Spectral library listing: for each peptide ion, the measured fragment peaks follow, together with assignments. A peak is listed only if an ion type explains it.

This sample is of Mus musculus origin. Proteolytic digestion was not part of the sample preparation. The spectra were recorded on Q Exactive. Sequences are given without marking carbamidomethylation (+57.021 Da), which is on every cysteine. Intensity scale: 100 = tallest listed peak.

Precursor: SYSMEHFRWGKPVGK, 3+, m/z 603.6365
  104.053 [3] M immonium
  110.072 [15] H immonium
  120.081 [2] F immonium
  129.102 [21] y1-H2O
  130.086 [5] y1-NH3
  136.076 [27] Y immonium
  147.113 [6] y1
  169.133 [7] internal-PV-CO
  186.123 [6] y2-H2O
  191.084 [4] internal-SM-CO
  197.128 [4] internal-PV
  204.134 [16] y2
  219.080 [2] internal-SM
  223.107 [100] a2
  251.102 [11] b2
  254.150 [2] internal-PVG
  267.109 [2] internal-EH
  303.202 [2] y3
  320.123 [3] b3-H2O
  338.135 [3] b3
  382.245 [2] y4-H2O
  400.255 [23] y4
  485.182 [2] internal-SMEH
  537.811 [3] y9^2+
  670.858 [2] y11^2+
  770.888 [4] y13-H2O^2+
  1211.679 [9] y10
  1471.762 [13] y12
  1558.786 [59] y13
ID confidence: firm

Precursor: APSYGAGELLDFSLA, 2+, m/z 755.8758
  102.055 [6] E immonium
  120.081 [100] F immonium
  136.076 [15] Y immonium
  141.102 [5] a2
  169.097 [6] b2
  173.128 [30] internal-SL-CO
  185.091 [3] internal-PS
  201.123 [25] internal-SL
  203.139 [28] y2
  217.097 [12] internal-FS-H2O
  229.118 [11] internal-LD
  235.107 [22] internal-FS
  256.128 [2] b3
  263.101 [6] internal-DF
  300.155 [5] internal-GEL
  332.123 [33] internal-DFS-H2O
  342.201 [5] internal-LLD
  350.134 [5] internal-DFS
  448.219 [2] a5
  458.205 [4] b5-H2O
  476.213 [9] b5
  519.254 [5] a6
  529.241 [3] b6-H2O
  547.250 [7] b6
  705.318 [2] a8
  715.308 [5] b8-H2O
  733.311 [31] b8
  818.404 [7] a9
  828.385 [11] b9-H2O
  846.396 [49] b9
  941.474 [4] b10-H2O
  959.490 [9] b10
  1074.509 [51] b11
  1290.583 [3] b13-H2O
ID confidence: firm

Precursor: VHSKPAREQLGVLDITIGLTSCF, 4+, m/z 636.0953
  110.071 [8] H immonium
  120.081 [48] F immonium
  133.043 [15] C(cam) immonium
  143.118 [4] internal-LG-CO
  166.086 [29] y1
  171.114 [5] internal-LG
  187.143 [3] internal-IT-CO
  197.128 [2] internal-IT-H2O
  209.140 [4] a2
  215.139 [3] internal-IT
  237.134 [31] b2
  248.069 [12] internal-SC
  272.161 [3] internal-TIG
  306.154 [3] b3-H2O
  324.165 [7] b3
  326.116 [16] y2
  413.147 [4] y3
  1203.659 [9] b11
  1302.721 [20] b12
  1415.804 [20] b13
  1512.831 [11] b14-H2O
  1530.834 [100] b14
  1643.909 [23] b15
  1726.965 [30] b16-H2O
  1744.952 [32] b16
ID confidence: firm

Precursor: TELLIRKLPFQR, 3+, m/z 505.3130
  101.069 [3] Q immonium
  102.055 [5] E immonium
  112.087 [2] R-NH3 immonium
  120.081 [12] F immonium
  175.118 [10] y1
  199.181 [2] internal-LL-CO
  203.102 [24] a2
  213.087 [2] b2-H2O
  227.175 [2] internal-LL
  231.097 [16] b2
  303.176 [1] y2
  344.181 [1] b3
  398.285 [1] internal-IRK
  450.245 [2] y3
  475.317 [1] b8-H2O^2+
  511.372 [2] internal-LIRK
  520.820 [1] y8-NH3^2+
  530.268 [2] y4-NH3
  547.299 [24] y4
  577.356 [2] y9-NH3^2+
  660.383 [4] y5
  698.431 [2] y11-NH3^2+
  788.484 [3] y6
  1057.667 [8] y8
  1170.744 [34] y9
  1266.802 [8] y10-NH3
  1283.831 [100] y10
  1394.851 [4] y11-H2O
  1412.873 [25] y11
ID confidence: firm

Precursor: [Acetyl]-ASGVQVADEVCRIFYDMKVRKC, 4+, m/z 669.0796
  101.070 [13] Q immonium
  102.055 [10] E immonium
  104.053 [4] M immonium
  114.055 [13] b1
  120.081 [44] F immonium
  136.076 [31] Y immonium
  143.118 [4] internal-VA-CO
  171.113 [4] internal-VA
  183.076 [11] b2-H2O
  187.070 [3] internal-AD
  200.139 [20] internal-VQ-CO
  228.134 [16] internal-VQ
  240.098 [38] b3-H2O
  244.129 [3] internal-SGV
  258.108 [27] b3
  285.156 [4] internal-GVQ
  329.182 [6] a4
  357.176 [6] b4
  411.229 [19] y6^2+
  463.248 [3] y3
  562.312 [6] y4
  671.341 [14] y10-H2O^2+
  690.403 [5] y5
  697.340 [3] y16^3+
  821.451 [8] y6
  838.409 [3] y12^2+
  1045.500 [28] y16^2+
  1047.511 [5] b18-H2O^2+
  1099.541 [4] y8
  2018.944 [26] y15
  2189.062 [29] y17
  2299.098 [100] y18-H2O
ID confidence: firm